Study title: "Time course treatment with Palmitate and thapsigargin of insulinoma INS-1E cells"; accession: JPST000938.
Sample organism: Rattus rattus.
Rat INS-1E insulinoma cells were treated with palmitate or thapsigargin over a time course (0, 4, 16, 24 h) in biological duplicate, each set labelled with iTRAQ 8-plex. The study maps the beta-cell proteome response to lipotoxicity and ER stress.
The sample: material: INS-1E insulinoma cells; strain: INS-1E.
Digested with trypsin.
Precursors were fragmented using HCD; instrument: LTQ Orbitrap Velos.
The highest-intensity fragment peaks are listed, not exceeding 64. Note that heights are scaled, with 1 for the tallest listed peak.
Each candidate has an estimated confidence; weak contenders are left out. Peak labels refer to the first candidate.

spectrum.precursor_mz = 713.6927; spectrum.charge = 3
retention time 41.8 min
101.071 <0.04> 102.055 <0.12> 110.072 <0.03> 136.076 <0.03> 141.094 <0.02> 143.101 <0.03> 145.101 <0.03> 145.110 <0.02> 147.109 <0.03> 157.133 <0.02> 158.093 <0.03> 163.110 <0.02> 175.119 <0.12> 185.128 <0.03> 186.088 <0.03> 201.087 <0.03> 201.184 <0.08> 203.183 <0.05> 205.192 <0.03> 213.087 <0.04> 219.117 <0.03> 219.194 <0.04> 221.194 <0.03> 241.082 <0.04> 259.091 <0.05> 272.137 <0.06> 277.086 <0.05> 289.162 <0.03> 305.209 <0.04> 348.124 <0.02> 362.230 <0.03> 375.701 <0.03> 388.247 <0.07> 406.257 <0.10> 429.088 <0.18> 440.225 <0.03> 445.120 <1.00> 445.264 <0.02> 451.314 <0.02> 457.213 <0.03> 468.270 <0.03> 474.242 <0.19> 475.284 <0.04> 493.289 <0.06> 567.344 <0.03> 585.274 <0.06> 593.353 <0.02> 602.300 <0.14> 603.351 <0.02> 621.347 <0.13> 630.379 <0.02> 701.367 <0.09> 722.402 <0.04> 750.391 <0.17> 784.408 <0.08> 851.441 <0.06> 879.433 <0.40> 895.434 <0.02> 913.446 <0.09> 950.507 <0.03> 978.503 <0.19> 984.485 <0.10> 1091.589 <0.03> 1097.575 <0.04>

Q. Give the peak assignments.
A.
y(1)	175.119
y(2)	289.162
y(4)	474.242
y(5)	602.300
y(6)	701.367
b(1)	406.257
b(2)	493.289
b(3)	621.347
b(4)	750.391
b(5)	879.433
b(6)	978.503
b(7)	1091.589
y(1)-17	158.093
y(2)-17	272.137
y(4)-17	457.213
y(5)-17	585.274
y(7)-64	784.408
y(8)-64	913.446
y(9)-64	984.485
y(10)-64	1097.575
b(2)-18	475.284
a(3)	593.353
a(4)	722.402
a(5)	851.441
a(6)	950.507
int. AEM(ox)	348.124
Imm-Q	101.071
Imm-E	102.055
tag ion	305.209

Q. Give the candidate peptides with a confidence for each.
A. (itraq8)-TSQEEVLAEM(ox)VQGQNR (confident)

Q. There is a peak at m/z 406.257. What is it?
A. The signal at m/z 406.257 corresponds to b(1), namely the first residue (T), charge 1+.

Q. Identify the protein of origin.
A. Zinc finger CCCH domain-containing protein 14 (Zc3h14, Q7TMD5, Rattus norvegicus), residues 389 to 404 (shared; other genes: 1).

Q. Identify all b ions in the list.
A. b1, b2, b3, b4, b5, b6 and b7.

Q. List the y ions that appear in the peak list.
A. y1, y2, y4, y5 and y6.